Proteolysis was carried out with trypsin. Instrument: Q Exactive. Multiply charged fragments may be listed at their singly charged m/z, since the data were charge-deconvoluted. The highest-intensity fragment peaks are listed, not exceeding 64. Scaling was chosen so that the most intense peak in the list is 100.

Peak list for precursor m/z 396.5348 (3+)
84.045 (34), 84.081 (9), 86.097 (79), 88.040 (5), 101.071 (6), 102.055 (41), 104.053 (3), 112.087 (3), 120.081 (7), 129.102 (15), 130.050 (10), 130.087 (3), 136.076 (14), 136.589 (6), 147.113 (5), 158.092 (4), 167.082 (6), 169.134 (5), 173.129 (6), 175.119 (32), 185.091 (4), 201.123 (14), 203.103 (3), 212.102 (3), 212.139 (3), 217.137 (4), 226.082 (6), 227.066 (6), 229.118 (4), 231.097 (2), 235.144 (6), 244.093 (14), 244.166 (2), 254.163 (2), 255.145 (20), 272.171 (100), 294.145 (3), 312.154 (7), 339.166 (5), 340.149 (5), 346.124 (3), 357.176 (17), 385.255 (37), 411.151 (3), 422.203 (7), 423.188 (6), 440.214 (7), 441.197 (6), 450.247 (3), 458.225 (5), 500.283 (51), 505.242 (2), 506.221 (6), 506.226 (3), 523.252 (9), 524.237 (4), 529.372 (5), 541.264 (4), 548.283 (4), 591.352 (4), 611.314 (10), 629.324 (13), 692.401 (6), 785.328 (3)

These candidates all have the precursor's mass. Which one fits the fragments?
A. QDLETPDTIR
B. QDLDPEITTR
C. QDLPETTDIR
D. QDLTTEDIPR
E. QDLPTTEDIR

Choose D, QDLTTEDIPR. Counting the matched b and y ions gives 3 for A, 3 for B, 3 for C, 9 for D and 3 for E.

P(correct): 0.99
Peak assignments: 272.171 y2; 86.097 imm L/I; 500.283 y4; 102.055 imm E; 385.255 y3; 84.045 imm E-H2O; 175.119 y1; 255.145 y2-NH3; 357.176 b3; 244.093 b2; 201.123 internal-DL-CO; 629.324 y5; 611.314 y5-H2O; 440.214 b4-H2O; 227.066 b2-NH3; 226.082 b2-H2O; 101.071 a1; 441.197 b4-NH3; 136.589 y2++; 339.166 b3-H2O; 340.149 b3-NH3; 88.040 imm D; 458.225 b4; 229.118 internal-DL; 541.264 b5-H2O; 185.091 internal-TT-H2O; 158.092 y1-NH3; 203.103 internal-TT; 785.328 b7-H2O; 112.087 imm R-NH3; 346.124 internal-TED; 254.163 y2-H2O; 231.097 internal-TE